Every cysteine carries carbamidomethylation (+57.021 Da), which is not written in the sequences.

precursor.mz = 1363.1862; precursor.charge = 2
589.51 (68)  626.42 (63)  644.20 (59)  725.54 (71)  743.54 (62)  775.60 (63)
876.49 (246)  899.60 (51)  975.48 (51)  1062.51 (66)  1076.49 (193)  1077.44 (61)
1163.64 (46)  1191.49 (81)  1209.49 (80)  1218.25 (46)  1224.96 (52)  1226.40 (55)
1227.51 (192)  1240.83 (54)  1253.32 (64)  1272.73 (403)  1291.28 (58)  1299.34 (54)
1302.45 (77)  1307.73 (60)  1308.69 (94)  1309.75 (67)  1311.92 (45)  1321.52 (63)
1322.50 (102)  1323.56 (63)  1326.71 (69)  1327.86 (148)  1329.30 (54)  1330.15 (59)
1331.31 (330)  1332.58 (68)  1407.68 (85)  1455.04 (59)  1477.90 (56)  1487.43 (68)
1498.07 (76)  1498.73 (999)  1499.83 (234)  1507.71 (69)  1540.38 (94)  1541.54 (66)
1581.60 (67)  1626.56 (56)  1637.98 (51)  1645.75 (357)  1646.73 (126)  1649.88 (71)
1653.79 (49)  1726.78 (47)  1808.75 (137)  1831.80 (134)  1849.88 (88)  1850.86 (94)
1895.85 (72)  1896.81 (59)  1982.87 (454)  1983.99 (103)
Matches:
- VTLGCLVSSYM(+15.99)PEPVTVTWNSGALK: 99%
Modified residues: oxidation on M11
Formula: C121H193N29O38S2
Theoretical neutral mass: 2724.3503 Da
Share of listed intensity explained: 59%
Measured neutral mass: 2724.358 Da
Peptide ends: one end was not made by the enzyme
Order not shown by the fragments: V1-L6, P12-E13, P14-V15, T18-K25
Assigned peaks:
m/z 876.49: y8
m/z 975.48: y9
m/z 1076.49: y10
m/z 1272.73: y12
m/z 1498.73: y14
m/z 1645.75: y15
m/z 1808.75: y16
m/z 1895.85: y17
m/z 1982.87: y18
m/z 644.20: b6
m/z 1227.51: b11
m/z 1649.88: b15
m/z 1849.88: b17
m/z 1062.51: b10-H2O
m/z 1209.49: b11-H2O
m/z 1831.80: b17-H2O
m/z 1077.44: y10 isotope
m/z 1499.83: y14 isotope
m/z 1646.73: y15 isotope
m/z 1850.86: b17 isotope
m/z 1896.81: y17 isotope
m/z 1983.99: y18 isotope

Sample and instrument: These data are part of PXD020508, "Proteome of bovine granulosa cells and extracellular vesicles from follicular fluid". Derived from Bos taurus. For digestion, trypsin was used. The mass spectrometer used for acquisition was LTQ Orbitrap Velos. MS2 resolution: low (0.5 m/z tolerance).